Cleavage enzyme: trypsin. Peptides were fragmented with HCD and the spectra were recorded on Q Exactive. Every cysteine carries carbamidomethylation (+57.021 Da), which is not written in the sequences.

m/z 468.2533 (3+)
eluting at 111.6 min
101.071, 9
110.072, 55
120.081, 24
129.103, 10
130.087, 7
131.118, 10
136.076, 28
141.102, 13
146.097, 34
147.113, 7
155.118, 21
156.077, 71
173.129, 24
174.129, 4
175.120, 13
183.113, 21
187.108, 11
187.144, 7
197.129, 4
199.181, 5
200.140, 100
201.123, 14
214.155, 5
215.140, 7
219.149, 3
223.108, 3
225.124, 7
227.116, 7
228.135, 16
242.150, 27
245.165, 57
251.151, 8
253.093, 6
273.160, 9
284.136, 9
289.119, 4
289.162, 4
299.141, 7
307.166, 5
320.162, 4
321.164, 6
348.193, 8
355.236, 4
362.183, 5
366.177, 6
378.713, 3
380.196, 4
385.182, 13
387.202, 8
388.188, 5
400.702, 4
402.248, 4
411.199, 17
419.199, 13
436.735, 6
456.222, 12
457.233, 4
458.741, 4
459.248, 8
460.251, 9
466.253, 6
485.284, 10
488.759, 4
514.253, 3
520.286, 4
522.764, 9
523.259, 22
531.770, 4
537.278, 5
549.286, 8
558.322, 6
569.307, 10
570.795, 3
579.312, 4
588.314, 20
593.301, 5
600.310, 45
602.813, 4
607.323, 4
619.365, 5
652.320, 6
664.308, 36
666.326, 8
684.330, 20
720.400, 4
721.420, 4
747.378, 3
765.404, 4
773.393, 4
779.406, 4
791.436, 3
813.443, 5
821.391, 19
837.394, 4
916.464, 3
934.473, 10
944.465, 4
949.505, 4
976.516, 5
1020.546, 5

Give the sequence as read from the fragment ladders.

Precursor neutral mass is 1401.738 Da (m/z 468.2533, charge state 3+).

y-ion series, C-terminus onward, starting at 19.018 (water plus a proton):
y1 156.077: +137.059 = H
y2 227.116: +71.039 = A
y3 284.136: +57.020 = G
y4 385.182: +101.046 = T
y5 456.222: +71.040 = A
y6 569.307: +113.085 = L/I
y7 684.330: +115.023 = D
y8 821.391: +137.061 = H
y9 934.473: +113.082 = L/I
End of the y ladder to MH+: 468.27 = a stretch of undetermined residues

Combined: [468.27 Da]LHDLATGAH. These steps give only the mass of each gap. Read L as L or I.

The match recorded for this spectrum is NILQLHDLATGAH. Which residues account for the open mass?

NILQ accounts for the 468.27 gap (calc. 468.270).
Total: 1401.736 Da calculated, 1401.738 Da from the precursor.

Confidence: 99%
Annotated peaks: 101.071 is Q immonium, 110.072 is H immonium, 156.077 is y1+, 200.140 is a2+, 227.116 is y2+, 228.135 is b2+, 284.136 is y3+, 355.236 is internal ILQ, 366.177 is internal LHD, 385.182 is y4+, 411.199 is y8++, 456.222 is y5+, 458.741 is y9-H2O++, 522.764 is y10-H2O++, 523.259 is y10-NH3++, 531.770 is y10++, 569.307 is y6+, 579.312 is y11-H2O++, 588.314 is y11++, 666.326 is y7-H2O+, 684.330 is y7+, 821.391 is y8+, 916.464 is y9-H2O+, 934.473 is y9+